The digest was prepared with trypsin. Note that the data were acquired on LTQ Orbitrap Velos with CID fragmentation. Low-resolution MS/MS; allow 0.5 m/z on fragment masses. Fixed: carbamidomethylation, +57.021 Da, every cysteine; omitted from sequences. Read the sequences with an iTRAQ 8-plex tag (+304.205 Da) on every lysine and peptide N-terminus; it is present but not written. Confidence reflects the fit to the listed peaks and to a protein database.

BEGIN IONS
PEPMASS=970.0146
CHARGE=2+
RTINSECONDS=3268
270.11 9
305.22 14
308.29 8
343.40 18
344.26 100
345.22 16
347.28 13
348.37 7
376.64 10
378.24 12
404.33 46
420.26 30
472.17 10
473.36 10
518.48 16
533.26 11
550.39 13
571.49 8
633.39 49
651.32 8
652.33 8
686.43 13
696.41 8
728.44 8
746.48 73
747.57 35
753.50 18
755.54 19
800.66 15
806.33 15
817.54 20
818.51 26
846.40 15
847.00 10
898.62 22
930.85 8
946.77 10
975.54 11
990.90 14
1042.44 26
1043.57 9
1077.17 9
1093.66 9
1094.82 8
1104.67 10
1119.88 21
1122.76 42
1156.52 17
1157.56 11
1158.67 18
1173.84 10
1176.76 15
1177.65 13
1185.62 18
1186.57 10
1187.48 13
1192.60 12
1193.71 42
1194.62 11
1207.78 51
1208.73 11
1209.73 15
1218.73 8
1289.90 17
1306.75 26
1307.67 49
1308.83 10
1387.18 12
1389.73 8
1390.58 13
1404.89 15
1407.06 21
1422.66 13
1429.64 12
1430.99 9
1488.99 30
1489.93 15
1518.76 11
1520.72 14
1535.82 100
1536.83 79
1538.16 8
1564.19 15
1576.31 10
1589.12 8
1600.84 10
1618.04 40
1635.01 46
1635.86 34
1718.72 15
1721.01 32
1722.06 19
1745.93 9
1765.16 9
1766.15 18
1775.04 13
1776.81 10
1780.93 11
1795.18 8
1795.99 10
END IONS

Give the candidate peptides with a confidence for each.
VNDVNEFAPVFVER
Probability correct: 99%

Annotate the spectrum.
1535.82 -> y13; 746.48 -> y6; 1207.78 -> y10; 633.39 -> b3; 404.33 -> b1; 1122.76 -> b7; 1193.71 -> b8; 747.57 -> y6 isotope; 818.51 -> a5; 1306.75 -> y11; 817.54 -> y7; 518.48 -> b2; 846.40 -> b5; 550.39 -> y4; 975.54 -> b6; 1518.76 -> y13-NH3 or b11-H2O; 1208.73 -> y10 isotope; 1194.62 -> b8 isotope; 1104.67 -> b7-H2O; 1093.66 -> y9; 728.44 -> y6-H2O; 1389.73 -> b10

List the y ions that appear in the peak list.
y4, y6, y7, y9, y10, y11 and y13.

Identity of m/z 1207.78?
The signal at m/z 1207.78 is annotated y10: the last 10 residues (NEFAPVFVER), charge 1+.